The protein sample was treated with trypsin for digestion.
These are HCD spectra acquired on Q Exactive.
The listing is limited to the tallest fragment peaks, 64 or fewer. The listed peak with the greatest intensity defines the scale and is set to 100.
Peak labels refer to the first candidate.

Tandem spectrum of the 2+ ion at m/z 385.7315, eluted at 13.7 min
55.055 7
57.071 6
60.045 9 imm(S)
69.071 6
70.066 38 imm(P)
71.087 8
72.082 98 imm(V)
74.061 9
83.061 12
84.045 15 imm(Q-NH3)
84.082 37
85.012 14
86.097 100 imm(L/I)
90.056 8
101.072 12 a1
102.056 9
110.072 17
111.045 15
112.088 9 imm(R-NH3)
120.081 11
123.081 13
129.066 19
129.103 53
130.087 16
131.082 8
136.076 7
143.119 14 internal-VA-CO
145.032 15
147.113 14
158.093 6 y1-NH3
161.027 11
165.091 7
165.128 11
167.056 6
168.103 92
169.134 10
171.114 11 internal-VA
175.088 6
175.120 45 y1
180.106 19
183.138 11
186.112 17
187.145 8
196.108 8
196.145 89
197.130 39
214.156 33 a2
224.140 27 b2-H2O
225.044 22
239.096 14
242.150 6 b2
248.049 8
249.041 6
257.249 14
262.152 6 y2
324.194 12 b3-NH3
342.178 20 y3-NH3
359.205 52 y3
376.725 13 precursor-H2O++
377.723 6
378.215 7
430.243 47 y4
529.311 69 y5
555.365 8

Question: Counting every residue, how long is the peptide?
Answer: Number of residues: 7.

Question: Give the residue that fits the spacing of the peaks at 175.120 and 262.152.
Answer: Spacing 87.032 -> serine (S), residue mass 87.032.

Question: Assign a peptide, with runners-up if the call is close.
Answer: QIVAPSR (confidence 98%)